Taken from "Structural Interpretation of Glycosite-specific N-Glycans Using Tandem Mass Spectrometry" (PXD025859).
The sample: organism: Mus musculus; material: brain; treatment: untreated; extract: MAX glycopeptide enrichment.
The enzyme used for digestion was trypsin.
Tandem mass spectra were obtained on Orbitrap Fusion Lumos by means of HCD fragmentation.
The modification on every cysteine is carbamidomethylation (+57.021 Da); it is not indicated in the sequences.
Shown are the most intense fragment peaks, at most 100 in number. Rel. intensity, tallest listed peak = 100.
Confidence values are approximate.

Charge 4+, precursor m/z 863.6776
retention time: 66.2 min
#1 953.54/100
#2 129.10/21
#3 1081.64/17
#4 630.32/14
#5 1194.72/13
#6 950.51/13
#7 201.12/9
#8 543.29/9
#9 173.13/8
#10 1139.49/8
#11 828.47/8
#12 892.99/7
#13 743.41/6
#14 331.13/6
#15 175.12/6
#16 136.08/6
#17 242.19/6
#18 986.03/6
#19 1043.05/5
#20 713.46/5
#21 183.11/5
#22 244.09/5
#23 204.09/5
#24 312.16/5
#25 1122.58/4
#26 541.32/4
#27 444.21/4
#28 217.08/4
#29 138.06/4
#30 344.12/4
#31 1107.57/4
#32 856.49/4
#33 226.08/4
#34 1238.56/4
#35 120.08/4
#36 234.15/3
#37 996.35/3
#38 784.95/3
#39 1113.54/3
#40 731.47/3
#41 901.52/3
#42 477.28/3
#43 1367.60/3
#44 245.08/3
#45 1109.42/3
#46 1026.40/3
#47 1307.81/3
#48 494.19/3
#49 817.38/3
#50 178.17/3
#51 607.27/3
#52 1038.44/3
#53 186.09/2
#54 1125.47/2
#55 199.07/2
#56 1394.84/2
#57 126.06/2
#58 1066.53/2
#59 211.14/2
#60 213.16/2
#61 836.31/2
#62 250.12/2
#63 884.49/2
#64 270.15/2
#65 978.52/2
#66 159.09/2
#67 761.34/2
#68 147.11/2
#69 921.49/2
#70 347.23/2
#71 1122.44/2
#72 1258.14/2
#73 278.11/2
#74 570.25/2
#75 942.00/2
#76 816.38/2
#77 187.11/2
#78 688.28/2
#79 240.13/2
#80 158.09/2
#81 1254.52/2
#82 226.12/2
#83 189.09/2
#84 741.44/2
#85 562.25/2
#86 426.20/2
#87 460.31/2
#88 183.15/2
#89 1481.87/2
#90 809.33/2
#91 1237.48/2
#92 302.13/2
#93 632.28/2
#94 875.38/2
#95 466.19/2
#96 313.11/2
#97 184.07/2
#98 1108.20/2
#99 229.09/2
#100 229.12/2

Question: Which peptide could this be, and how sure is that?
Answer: ISENYSDKSDVENADESSSSILKPLISPAAER (99%)

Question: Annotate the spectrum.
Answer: 953.54: y9 | 1081.64: y10 | 630.32: y6 | 1194.72: y11 | 950.51: y18²⁺ | 201.12: b2 | 543.29: y5 | 173.13: a2 | 1139.49: b10 | 828.47: y16²⁺ | 892.99: y17²⁺ | 743.41: y7 | 331.13: internal-SEN | 175.12: y1 | 136.08: imm Y | 242.19: internal-LK | 986.03: y19²⁺ | 1043.05: y20²⁺ | 183.11: b2-H2O | 244.09: internal-EN | 312.16: b3-H2O | 541.32: y10²⁺ | 444.21: b4 | 217.08: internal-SE | 1107.57: y21²⁺ | 856.49: y8 | 226.08: internal-EN-H2O | 1238.56: b11 | 784.95: y15²⁺ | 1113.54: y31³⁺ | 477.28: y9²⁺ | 1367.60: b12 | 245.08: internal-DE | 1307.81: y12 | 494.19: internal-SENY | 607.27: b5 | 186.09: internal-NA | 199.07: internal-SE-H2O | 1394.84: y13 | 211.14: internal-PL | 250.12: internal-NY-CO | 1258.14: y24²⁺ | 278.11: internal-NY | 570.25: b10²⁺ | 942.00: y18-NH3²⁺ | 240.13: internal-PAA | 158.09: y1-NH3 | 189.09: internal-SE-CO | 741.44: y14²⁺ | 426.20: b4-H2O | 183.15: internal-PL-CO | 1481.87: y14 | 809.33: b7 | 302.13: internal-SDV | 313.11: internal-SEN-H2O | 229.12: internal-VE

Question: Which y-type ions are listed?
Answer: y1, y5, y6, y7, y8, y9, y10, y11, y12, y13, y14, y15, y16, y17, y18, y19, y20, y21, y24 and y31.

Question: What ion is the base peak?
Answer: Ion y9 is the peak at m/z 953.54: the last 9 residues (PLISPAAER), charge 1+.